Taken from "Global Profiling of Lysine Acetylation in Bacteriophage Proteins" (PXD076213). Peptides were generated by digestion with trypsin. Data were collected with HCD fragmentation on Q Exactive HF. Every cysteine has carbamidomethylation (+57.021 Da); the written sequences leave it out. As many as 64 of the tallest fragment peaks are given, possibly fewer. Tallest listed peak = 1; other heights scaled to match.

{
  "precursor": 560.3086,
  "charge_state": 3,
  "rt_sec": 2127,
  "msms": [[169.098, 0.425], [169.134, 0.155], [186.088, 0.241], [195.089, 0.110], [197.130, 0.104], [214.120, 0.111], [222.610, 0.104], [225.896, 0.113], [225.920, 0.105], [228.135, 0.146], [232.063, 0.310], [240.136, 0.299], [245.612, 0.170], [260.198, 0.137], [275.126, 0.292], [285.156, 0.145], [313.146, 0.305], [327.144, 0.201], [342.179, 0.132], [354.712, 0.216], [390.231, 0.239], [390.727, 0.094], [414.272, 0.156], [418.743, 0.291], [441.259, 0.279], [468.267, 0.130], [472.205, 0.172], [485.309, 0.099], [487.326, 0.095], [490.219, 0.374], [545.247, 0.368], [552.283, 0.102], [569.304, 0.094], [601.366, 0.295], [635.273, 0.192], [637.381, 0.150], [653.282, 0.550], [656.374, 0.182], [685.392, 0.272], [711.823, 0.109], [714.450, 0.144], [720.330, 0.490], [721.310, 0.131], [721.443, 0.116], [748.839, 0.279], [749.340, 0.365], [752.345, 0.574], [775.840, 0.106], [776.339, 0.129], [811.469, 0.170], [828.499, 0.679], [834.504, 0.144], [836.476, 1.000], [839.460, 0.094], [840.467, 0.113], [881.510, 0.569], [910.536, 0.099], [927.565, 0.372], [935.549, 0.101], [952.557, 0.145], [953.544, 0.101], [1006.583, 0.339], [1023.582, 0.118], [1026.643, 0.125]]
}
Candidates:
#1 HHNTYVVNLNNLIK (secure)
PTMs: none
Mass error: +5.3 ppm
Share of listed intensity explained: 34%
Neutral mass: 1677.904 Da
Ion assignments: b3++ (195.089), b4++ (245.612), y2+ (260.198), b2+ (275.126), b5++ (327.144), internal NLN (342.179), b4-H2O+ (472.205), y4+ (487.326), b4+ (490.219), y5+ (601.366), b5-H2O+ (635.273), b5+ (653.282), y6+ (714.450), b6+ (752.345), y7-NH3+ (811.469), y7+ (828.499), y8-NH3+ (910.536), y8+ (927.565), y9+ (1026.643)